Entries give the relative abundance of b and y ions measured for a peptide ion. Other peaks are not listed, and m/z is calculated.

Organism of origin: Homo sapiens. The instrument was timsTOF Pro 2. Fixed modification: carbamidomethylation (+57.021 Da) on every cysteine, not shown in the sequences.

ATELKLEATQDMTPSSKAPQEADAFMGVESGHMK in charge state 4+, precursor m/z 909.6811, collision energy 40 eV
<pre>
278.153,38% y2
472.234,69% y4
488.223,100% y9^2+
543.295,74% b10^2+
561.757,90% y10^2+
600.809,81% b11^2+
688.308,13% y6
716.853,99% b13^2+
785.440,14% b7
787.377,53% y7
844.398,83% y8
856.477,81% b8
975.439,68% y9
1102.509,48% y21^2+
1193.544,13% y11
1257.605,51% b24^2+
1331.139,82% b25^2+
</pre>

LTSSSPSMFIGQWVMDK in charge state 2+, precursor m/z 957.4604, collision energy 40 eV
<pre>
393.180,47% y3
476.235,73% b5
492.249,100% y4
660.320,9% b7
678.328,40% y5
863.408,71% y7
938.429,49% b9
976.492,31% y8
1051.513,42% b10
1123.560,44% y9
1341.633,64% y11
1438.686,24% y12
</pre>

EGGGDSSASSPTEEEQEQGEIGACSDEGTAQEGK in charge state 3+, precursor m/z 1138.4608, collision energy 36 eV
<pre>
333.177,40% y3
416.141,51% b5
461.235,52% y4
532.273,50% y5
590.205,48% b7
633.320,41% y6
655.270,92% y13^2+
661.242,48% b8
690.342,34% y7
711.812,63% y14^2+
748.274,37% b9
804.844,29% y16^2+
819.384,33% y8
835.306,50% b10
868.873,75% y17^2+
932.359,45% b11
933.395,40% y18^2+
934.411,26% y9
1021.443,21% y10
1061.945,55% y20^2+
1126.466,51% y21^2+
1162.449,9% b13
1181.474,36% y11
1190.988,10% y22^2+
1252.511,25% y12
1290.038,100% y24^2+
1291.492,43% b14
1309.532,22% y13
1377.070,33% y26^2+
1420.535,30% b15
1456.104,36% y28^2+
1557.134,19% y30^2+
</pre>

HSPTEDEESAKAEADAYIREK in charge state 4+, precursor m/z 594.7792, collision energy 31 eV
<pre>
225.098,31% b2
276.155,28% y2
354.706,33% y5^2+
390.224,38% y6^2+
423.199,21% b4
432.257,24% y3
483.256,28% y8^2+
545.341,19% y4
547.777,29% y9^2+
552.241,32% b5
583.296,49% y10^2+
647.344,17% y11^2+
667.268,35% b6
682.862,22% y12^2+
706.302,40% b13^2+
708.404,11% y5
726.378,42% y13^2+
741.821,18% b14^2+
779.441,9% y6
790.899,21% y14^2+
796.311,49% b7
799.334,32% b15^2+
834.853,100% b16^2+
855.421,24% y15^2+
894.468,26% y7
912.934,24% y16^2+
916.384,27% b17^2+
925.353,16% b8
965.505,13% y8
977.455,27% y17^2+
1012.385,28% b9
1027.979,10% y18^2+
1076.506,23% y19^2+
1083.422,20% b10
1094.548,29% y9
1165.585,10% y10
1211.517,12% b11
</pre>

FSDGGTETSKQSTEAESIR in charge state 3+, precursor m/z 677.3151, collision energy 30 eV
<pre>
350.135,30% b3
403.206,74% y7^2+
407.156,28% b4
504.278,74% y4
663.794,20% b13^2+
668.839,65% y12^2+
704.357,16% y6
728.315,36% b14^2+
783.884,53% y14^2+
795.316,7% b8
805.405,42% y7
812.395,74% y15^2+
840.905,100% y16^2+
892.437,16% y8
898.419,42% y17^2+
941.935,45% y18^2+
1020.496,30% y9
</pre>

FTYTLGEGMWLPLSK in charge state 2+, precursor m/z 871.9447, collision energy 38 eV
<pre>
444.282,100% y4
513.234,45% b4
557.366,71% y5
626.318,46% b5
683.340,41% b6
743.445,72% y6
812.383,53% b7
874.486,32% y7
931.507,33% y8
1000.444,20% b9
1060.550,36% y9
1117.571,26% y10
1186.524,46% b10
1230.655,36% y11
1299.608,49% b11
1331.703,18% y12
</pre>

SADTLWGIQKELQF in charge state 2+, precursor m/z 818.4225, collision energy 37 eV
<pre>
274.103,55% b3
294.145,48% y2
375.151,100% b4
407.229,24% y3
488.235,73% b5
536.271,23% y4
664.366,31% y5
674.314,85% b6
731.336,42% b7
792.425,72% y6
844.420,24% b8
905.509,28% y7
962.531,83% y8
972.479,20% b9
1100.573,27% b10
1148.610,25% y9
1229.616,37% b11
1261.694,23% y10
1342.700,60% b12
1362.742,16% y11
1477.769,10% y12
</pre>

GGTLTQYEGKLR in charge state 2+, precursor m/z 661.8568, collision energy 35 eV
<pre>
288.203,47% y2
416.298,66% y3
430.230,25% b5
473.319,49% y4
602.362,58% y5
721.352,28% b7
765.425,100% y6
893.484,79% y7
994.532,62% y8
1107.616,38% y9
1148.595,19% b11
</pre>

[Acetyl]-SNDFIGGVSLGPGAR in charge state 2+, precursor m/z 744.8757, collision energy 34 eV
<pre>
676.294,26% b6
733.315,40% b7
756.436,39% y8
813.458,100% y9
983.563,64% y11
1186.574,30% b12
</pre>

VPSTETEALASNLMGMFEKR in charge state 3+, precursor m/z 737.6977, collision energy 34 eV
<pre>
284.160,50% b3
384.197,91% y6^2+
506.259,80% y8^2+
563.281,82% y9^2+
579.325,80% y4
606.797,100% y10^2+
615.298,53% b6
642.315,73% y11^2+
698.857,63% y12^2+
710.365,33% y5
734.376,75% y13^2+
744.341,67% b7
767.387,32% y6
798.897,49% y14^2+
815.378,35% b8
849.421,70% y15^2+
898.427,30% y7
913.942,69% y16^2+
928.462,47% b9
964.466,52% y17^2+
999.499,45% b10
1007.982,31% y18^2+
1011.511,58% y8
1056.509,66% y19^2+
1086.531,36% b11
1125.554,24% y9
1200.574,23% b12
1212.586,45% y10
1313.658,33% b13
</pre>

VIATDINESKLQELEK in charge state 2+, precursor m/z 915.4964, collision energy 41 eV
<pre>
284.197,100% b3
385.245,60% b4
500.271,36% b5
518.282,35% y4
613.356,51% b6
759.425,13% y6
856.441,52% b8
974.552,56% y8
1217.637,60% y10
</pre>

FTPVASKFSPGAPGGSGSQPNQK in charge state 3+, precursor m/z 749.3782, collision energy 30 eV
<pre>
249.123,22% b2
346.176,35% b3
445.245,12% b4
486.267,26% y4
516.282,31% b5
528.757,100% y11^2+
564.276,28% y12^2+
595.814,41% b12^2+
641.313,23% y14^2+
644.340,25% b13^2+
684.829,24% y15^2+
731.409,21% b7
758.363,26% y16^2+
758.379,5% y7
845.411,29% y8
878.477,11% b8
901.445,41% y19^2+
902.433,92% y9
950.979,38% y20^2+
959.454,13% y10
965.509,26% b9
999.506,57% y21^2+
1056.507,39% y11
1062.562,31% b10
1190.620,11% b12
</pre>

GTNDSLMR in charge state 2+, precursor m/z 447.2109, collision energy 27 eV
<pre>
306.159,28% y2
388.146,4% b4
419.243,29% y3
506.276,47% y4
588.262,3% b6
621.302,62% y5
719.303,9% b7
735.345,100% y6
836.393,6% y7
</pre>